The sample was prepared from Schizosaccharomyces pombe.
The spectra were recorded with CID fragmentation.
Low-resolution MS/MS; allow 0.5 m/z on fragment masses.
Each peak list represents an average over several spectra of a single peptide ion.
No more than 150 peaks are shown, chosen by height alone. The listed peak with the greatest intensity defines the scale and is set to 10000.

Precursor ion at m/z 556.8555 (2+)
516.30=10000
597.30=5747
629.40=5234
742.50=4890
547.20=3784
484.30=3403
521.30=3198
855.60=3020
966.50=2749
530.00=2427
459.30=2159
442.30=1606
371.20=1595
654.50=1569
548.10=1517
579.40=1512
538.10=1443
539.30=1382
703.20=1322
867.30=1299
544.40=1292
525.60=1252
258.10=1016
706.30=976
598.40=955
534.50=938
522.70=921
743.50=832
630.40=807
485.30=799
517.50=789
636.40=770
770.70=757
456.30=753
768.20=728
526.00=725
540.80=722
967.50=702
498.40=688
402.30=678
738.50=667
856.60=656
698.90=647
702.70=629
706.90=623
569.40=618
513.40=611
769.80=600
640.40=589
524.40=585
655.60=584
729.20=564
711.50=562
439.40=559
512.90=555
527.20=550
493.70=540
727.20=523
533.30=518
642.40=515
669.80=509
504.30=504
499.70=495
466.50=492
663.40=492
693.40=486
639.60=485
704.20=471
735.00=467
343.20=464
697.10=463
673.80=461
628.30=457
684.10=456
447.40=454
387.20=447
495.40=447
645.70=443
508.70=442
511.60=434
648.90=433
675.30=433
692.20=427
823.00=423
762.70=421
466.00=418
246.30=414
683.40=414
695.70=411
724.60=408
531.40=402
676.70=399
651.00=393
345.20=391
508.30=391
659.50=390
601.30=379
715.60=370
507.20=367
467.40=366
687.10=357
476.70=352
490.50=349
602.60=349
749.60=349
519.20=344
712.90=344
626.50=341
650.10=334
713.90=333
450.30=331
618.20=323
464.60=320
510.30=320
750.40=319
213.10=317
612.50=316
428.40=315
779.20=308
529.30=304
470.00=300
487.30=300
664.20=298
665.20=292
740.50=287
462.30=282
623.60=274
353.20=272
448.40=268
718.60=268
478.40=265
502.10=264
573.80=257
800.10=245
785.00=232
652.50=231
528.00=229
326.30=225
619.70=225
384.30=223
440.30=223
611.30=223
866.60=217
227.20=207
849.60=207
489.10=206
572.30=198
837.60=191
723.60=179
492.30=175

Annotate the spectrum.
{"345.20": "y3", "402.30": "y4", "459.30": "y5", "516.30": "y6", "629.40": "y7", "742.50": "y8", "855.60": "y9", "258.10": "b3", "371.20": "b4", "484.30": "b5", "597.30": "b6", "654.50": "b7", "711.50": "b8", "966.50": "b11", "442.30": "y5-NH3", "353.20": "b4-H2O", "579.40": "b6-H2O", "636.40": "b7-H2O", "693.40": "b8-H2O", "343.20": "a4", "456.30": "a5", "485.30": "b5 isotope", "598.40": "b6 isotope", "630.40": "y7 isotope", "655.60": "b7 isotope", "743.50": "y8 isotope", "856.60": "y9 isotope", "967.50": "b11 isotope"}

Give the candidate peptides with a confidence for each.
SGIIILGGGVVK
P(correct): 99%
Other candidates: none close

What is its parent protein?
Probable deoxyhypusine synthase (SPBC1271.04c, O94337), residues 269 to 280.

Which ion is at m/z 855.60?
That's y9 at m/z 855.60, in other words the last 9 residues (IILGGGVVK), charge 1+.

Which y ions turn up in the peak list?
y3, y4, y5, y6, y7, y8 and y9.

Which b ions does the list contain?
b3, b4, b5, b6, b7, b8 and b11.